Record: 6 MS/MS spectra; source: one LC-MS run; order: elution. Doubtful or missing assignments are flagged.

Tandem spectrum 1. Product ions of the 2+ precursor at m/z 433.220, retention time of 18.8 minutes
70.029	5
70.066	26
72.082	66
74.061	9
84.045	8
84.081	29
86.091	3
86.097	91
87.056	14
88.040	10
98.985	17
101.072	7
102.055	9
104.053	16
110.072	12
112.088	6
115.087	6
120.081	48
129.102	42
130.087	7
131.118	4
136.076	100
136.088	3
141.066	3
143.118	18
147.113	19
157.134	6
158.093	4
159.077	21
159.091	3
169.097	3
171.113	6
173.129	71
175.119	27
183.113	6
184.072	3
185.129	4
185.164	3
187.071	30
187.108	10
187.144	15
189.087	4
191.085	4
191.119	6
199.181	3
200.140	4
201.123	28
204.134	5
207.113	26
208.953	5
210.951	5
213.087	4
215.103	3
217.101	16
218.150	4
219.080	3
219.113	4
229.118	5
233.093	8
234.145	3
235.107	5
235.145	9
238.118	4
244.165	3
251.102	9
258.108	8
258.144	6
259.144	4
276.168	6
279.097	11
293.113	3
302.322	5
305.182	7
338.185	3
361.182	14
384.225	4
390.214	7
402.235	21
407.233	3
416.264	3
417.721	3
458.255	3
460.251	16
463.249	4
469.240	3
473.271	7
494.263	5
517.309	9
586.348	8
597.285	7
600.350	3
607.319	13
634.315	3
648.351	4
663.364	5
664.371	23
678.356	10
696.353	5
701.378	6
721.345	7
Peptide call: DAAFVGER with an M+1 precursor [tentative, 55%]; alternatively anything else [tentative, 45%]
What each peak is: 72.08 V immonium, 120.08 F immonium, 187.07 b2, 175.12 y1, 159.08 a2, 460.25 y4, 361.18 y3, 607.32 y5, 88.04 a1, 678.36 y6, 102.06 E immonium, 258.11 b3, 84.05 E-H2O immonium, 112.09 R-NH3 immonium, 158.09 y1-NH3

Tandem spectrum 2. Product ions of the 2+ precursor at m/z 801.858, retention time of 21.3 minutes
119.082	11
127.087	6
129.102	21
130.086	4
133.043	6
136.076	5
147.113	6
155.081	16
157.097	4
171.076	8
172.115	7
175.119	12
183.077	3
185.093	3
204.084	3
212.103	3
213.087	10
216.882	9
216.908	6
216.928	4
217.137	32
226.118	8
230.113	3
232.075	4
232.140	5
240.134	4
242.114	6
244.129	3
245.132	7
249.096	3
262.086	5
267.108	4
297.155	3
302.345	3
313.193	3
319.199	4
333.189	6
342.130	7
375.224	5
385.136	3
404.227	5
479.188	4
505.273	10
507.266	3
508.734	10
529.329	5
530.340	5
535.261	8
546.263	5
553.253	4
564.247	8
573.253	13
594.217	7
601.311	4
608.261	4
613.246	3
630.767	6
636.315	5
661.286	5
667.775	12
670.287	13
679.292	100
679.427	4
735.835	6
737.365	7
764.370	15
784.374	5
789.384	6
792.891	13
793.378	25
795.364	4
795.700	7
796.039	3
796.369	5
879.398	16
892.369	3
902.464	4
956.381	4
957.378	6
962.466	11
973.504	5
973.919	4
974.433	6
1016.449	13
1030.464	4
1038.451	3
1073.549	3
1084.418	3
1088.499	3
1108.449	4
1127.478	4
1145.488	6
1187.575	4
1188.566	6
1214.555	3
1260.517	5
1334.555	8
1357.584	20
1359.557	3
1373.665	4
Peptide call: MLPDEHDQMTATGR with an M+1 precursor [confident, 99%]
Modifications: none; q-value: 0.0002
What each peak is: 679.29 y12++, 217.14 a2, 1357.58 y12, 879.40 y8, 764.37 y7, 670.29 y12-H2O++, 1016.45 y9, 573.25 y10++, 175.12 y1, 505.27 y5, 508.73 y9++, 213.09 internal-PD, 564.25 y10-H2O++, 594.22 internal-PDEHD, 245.13 b2, 342.13 internal-PDE, 735.84 y13++, 333.19 y3, 630.77 y11++, 1145.49 y10, 636.32 y6, 232.14 y2, 404.23 y4, 1260.52 y11, 479.19 internal-PDEH, 1127.48 y10-H2O, 267.11 internal-EH, 212.10 internal-ATG-H2O, 230.11 internal-ATG, 185.09 internal-PD-CO, 249.10 internal-EH-H2O

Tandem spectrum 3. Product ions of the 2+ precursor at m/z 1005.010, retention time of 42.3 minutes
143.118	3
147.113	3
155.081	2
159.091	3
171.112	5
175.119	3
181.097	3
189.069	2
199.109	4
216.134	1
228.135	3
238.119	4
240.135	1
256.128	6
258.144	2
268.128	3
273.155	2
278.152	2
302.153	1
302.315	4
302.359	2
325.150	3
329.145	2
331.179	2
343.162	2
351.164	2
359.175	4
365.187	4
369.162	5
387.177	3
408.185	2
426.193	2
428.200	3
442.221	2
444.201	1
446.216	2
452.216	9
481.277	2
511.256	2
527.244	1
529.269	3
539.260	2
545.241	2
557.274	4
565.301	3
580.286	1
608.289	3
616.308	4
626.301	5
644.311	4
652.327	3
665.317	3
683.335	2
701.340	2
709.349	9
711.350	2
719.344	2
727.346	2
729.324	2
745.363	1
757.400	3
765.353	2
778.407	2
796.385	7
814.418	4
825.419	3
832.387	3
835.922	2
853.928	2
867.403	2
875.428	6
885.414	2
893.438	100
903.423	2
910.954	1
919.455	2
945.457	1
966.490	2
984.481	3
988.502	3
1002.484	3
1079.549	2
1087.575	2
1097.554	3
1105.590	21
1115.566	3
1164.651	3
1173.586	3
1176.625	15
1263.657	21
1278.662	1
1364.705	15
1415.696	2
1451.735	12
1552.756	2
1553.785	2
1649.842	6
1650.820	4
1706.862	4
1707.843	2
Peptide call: GLMGPTSTSAVLPSGSLSSMK with an M+1 precursor [confident, 99%]
Modifications: none; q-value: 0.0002
What each peak is: 893.44 y9, 1263.66 y13, 1105.59 y11, 1364.71 y14, 1176.63 y12, 1451.74 y15, 452.22 y4, 709.35 y7, 796.39 y8, 256.13 internal-GPT, 1649.84 y17, 875.43 y9-H2O, 171.11 b2, 626.30 b7-H2O, 199.11 internal-PT, 644.31 b7, 557.27 b6, 365.19 y3, 1706.86 y18, 238.12 internal-GPT-H2O, 616.31 a7, 359.18 b4, 984.48 b11-H2O, 147.11 y1, 565.30 y5, 652.33 y6, 825.42 y17++, 143.12 a2, 181.10 internal-PT-H2O, 988.50 y10-H2O, 832.39 b9, 1115.57 b12, 1002.48 b11, 1097.55 b12-H2O, 155.08 internal-GP, 903.42 b10, 885.41 b10-H2O, 853.93 y18++, 539.26 b6-H2O, 727.35 b8-H2O, 278.15 y2, 343.16 internal-GPTS, 258.14 internal-SAV, 919.46 y19++, 331.18 a4, 1087.58 y11-H2O, 189.07 internal-MG, 329.15 internal-PSGS, 302.15 b3, 240.14 internal-SAV-H2O

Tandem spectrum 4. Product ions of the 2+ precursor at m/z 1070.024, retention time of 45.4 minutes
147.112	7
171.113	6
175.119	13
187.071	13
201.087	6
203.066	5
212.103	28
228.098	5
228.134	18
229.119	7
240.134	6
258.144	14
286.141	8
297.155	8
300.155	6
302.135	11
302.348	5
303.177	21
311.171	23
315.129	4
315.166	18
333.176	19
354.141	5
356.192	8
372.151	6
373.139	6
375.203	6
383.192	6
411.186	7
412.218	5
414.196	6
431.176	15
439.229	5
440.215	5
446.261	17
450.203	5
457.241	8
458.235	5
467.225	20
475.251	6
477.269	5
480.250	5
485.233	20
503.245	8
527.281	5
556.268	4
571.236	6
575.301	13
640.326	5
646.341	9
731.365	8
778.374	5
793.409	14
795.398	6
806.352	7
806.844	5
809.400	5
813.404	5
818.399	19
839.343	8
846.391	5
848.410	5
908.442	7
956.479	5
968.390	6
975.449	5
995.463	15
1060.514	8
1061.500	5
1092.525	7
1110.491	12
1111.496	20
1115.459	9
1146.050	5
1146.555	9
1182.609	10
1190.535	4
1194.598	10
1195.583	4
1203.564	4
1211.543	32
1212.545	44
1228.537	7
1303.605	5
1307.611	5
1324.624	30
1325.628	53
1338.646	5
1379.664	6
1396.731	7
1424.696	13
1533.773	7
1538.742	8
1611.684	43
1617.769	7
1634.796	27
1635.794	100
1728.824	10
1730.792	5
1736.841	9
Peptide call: SGIGSTPNVLTDSDFAELGEK with an M+2 precursor [confident, 99%]
Modifications: none; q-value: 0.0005
What each peak is: 1635.79 y15 M+1, 1325.63 y12 M+1, 1212.55 y11 M+1, 1211.54 y11, 1324.62 y12, 1634.80 y15, 311.17 internal-PNV, 1111.50 y10 M+1, 485.23 b6-H2O, 333.18 y3, 315.17 b4, 228.13 internal-GIG, 446.26 y4, 995.46 y9, 793.41 y7, 258.14 b3, 575.30 y5, 1110.49 y10, 646.34 y6, 297.16 b4-H2O, 1060.51 p-NH3++, 286.14 internal-STP, 503.25 b6, 908.44 y8, 147.11 y1, 1617.77 y15-NH3, 240.13 b3-H2O, 795.40 b9-H2O, 475.25 a6, 300.16 internal-ELG, 412.22 internal-TPNV, 1307.61 y12-NH3, 640.33 internal-PNVLTD, 813.40 b9

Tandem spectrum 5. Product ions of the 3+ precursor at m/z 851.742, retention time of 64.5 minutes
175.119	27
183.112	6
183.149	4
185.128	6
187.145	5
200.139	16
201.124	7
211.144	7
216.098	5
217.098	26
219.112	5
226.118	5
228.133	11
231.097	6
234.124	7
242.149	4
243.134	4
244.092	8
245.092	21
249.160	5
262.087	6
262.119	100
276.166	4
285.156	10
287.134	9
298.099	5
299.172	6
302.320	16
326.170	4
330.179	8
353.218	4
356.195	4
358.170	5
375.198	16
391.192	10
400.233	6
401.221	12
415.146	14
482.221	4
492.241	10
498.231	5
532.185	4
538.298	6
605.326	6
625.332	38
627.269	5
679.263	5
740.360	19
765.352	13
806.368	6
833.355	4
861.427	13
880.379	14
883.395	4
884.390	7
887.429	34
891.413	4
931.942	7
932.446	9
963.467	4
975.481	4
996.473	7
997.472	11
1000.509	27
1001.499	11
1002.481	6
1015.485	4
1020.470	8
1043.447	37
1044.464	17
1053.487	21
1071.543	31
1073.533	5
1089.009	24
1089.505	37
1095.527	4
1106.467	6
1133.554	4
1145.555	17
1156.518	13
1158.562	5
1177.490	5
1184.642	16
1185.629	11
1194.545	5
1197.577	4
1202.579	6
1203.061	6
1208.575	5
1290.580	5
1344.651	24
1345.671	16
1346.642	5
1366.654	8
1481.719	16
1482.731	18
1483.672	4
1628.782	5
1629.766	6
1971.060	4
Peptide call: FNLANESFFHC(+57.02)IAIFDSYLSR with an M+2 precursor [confident, 99%]
Modifications: carbamidomethylation on C11; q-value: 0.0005
What each peak is: 262.12 b2, 625.33 y5, 1089.51 b18++ M+1, 887.43 y7, 1071.54 y9, 1000.51 y8, 175.12 y1, 1089.01 b18++, 1344.65 y11, 245.09 b2-NH3, 1053.49 y17++, 740.36 y6, 1482.73 y12 M+1, 1145.56 b19++, 1184.64 y10, 375.20 b3, 200.14 internal-NL-CO, 1481.72 y12, 228.13 internal-NL, 492.24 y8-NH3++, 932.45 y15++ M+1, 244.09 internal-NE, 234.12 a2, 996.47 y16++, 931.94 y15++, 201.12 internal-LS, 299.17 internal-NLA, 538.30 y4, 1202.58 y20++, 183.11 internal-LS-H2O, 185.13 internal-LA, 1628.78 y13, 216.10 internal-NE-CO, 358.17 b3-NH3, 482.22 internal-HC(+57.02)IA

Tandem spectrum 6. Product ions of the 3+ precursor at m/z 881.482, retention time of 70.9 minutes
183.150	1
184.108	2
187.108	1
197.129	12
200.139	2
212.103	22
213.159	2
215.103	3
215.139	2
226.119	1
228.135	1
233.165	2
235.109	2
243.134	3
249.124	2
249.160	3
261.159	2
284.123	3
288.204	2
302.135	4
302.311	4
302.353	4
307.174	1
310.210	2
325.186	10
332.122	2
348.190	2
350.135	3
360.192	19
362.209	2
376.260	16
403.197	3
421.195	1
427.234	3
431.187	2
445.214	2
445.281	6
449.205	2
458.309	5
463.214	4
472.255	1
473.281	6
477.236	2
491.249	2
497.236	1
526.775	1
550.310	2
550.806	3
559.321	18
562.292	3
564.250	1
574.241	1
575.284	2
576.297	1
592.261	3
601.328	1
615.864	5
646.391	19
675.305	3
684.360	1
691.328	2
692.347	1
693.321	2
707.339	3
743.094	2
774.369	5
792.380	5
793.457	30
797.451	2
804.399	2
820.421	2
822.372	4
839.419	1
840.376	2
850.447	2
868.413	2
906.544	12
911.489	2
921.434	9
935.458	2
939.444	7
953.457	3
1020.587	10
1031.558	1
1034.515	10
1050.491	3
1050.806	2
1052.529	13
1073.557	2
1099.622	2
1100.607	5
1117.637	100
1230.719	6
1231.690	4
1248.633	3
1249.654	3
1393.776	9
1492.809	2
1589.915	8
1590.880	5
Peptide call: VDSFLETFIPVYLPNLFSTGLLR with an M+1 precursor [confident, 99%]
Modifications: none; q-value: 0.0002
What each peak is: 1117.64 y10, 793.46 y7, 212.10 internal-PN, 646.39 y6, 360.19 internal-PVY, 559.32 y10++, 1052.53 b9, 197.13 internal-PV, 906.54 y8, 1020.59 y9, 325.19 internal-LPN, 1034.52 b9-H2O, 1393.78 y12, 921.43 b8-H2O, 1589.92 y14, 939.44 b8, 1230.72 y11, 1100.61 y10-NH3, 615.86 y11++, 792.38 b7, 774.37 b7-H2O, 458.31 y4, 302.14 b3, 215.10 b2, 550.81 y10-NH3++, 1248.63 b11, 284.12 b3-H2O, 562.29 b5, 243.13 internal-LE, 350.14 internal-DSF, 184.11 internal-PN-CO, 233.17 internal-FL-CO, 261.16 internal-FL, 249.12 internal-TF, 449.21 b4, 1099.62 y10-H2O, 332.12 internal-DSF-H2O, 691.33 b6, 288.20 y2, 235.11 internal-SF, 348.19 internal-SFL, 431.19 b4-H2O, 215.14 internal-LE-CO, 362.21 internal-TFI, 477.24 internal-SFLE, 491.25 internal-FLET, 200.14 internal-NL-CO, 550.31 y10-H2O++, 228.14 internal-NL, 1031.56 y18-H2O++, 187.11 a2, 472.26 internal-PNLF

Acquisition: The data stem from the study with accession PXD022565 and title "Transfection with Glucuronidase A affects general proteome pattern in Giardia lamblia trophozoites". Sample from Giardia duodenalis assemblage B. Trophozoite pellets lysed in 8 M urea, reduced, alkylated, acetone precipitated, trypsin digested; 500 ng injected in triplicate on EASY-nLC 1000 C18 60 min gradient, Q Exactive HF, top-15 data-dependent acquisition. Conditions of this sample: strain: WBC6; material: trophozoites; genotype: wild type (untransfected); medium: modified TYI-S-33. Enzyme: trypsin. How were the spectra acquired? On Q Exactive HF, using HCD.